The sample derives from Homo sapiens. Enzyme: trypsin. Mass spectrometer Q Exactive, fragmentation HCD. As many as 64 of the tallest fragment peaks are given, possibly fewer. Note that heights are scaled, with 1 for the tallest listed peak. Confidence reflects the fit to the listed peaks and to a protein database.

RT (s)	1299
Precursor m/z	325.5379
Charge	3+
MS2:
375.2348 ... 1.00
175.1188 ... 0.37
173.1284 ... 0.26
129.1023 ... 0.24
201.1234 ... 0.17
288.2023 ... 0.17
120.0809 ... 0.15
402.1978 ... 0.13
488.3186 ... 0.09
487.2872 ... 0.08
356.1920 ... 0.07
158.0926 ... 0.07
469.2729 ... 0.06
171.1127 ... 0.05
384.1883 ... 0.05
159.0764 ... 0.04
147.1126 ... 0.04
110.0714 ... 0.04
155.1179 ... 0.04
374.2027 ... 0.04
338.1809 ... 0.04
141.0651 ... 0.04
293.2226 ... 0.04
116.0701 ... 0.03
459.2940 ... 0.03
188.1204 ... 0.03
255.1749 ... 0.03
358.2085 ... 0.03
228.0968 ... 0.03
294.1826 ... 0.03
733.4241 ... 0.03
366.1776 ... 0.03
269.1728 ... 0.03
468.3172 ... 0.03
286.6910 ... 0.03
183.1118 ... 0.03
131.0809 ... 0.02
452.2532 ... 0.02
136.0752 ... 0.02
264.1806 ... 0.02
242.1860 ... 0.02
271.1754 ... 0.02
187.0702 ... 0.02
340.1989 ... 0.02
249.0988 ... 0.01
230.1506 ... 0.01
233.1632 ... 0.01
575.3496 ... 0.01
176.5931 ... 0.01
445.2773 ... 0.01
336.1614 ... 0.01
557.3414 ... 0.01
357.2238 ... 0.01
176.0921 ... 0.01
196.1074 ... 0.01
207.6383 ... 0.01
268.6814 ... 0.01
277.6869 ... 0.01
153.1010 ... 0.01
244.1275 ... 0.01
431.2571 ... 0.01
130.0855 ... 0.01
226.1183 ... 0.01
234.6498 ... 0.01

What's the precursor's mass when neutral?
By the relation M = (m/z − 1.00728) × 3, M is 973.592 Da.

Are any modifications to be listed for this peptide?
No, none.

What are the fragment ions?
131.0809  internal GT-CO
141.0651  internal GT-H2O
158.0926  y1-NH3
159.0764  internal GT
173.1284  internal SL-CO
175.1188  y1
183.1118  internal SL-H2O
188.1204  y3(2+)
201.1234  internal SL
242.1860  b2
271.1754  y2-NH3
288.2023  y2
357.2238  y3-H2O
358.2085  y3-NH3
374.2027  internal KGTS
375.2348  y3
431.2571  y8(2+)
459.2940  a5
469.2729  b5-H2O
487.2872  b5
488.3186  y4
557.3414  y5-H2O
575.3496  y5
733.4241  y7

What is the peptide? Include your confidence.
* IKGTSLSIR (99%)

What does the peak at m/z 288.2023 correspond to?
m/z 288.2023: y2, the last 2 residues (IR), charge 1+.

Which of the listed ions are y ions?
y1, y2, y3, y4, y5, y7 and y8.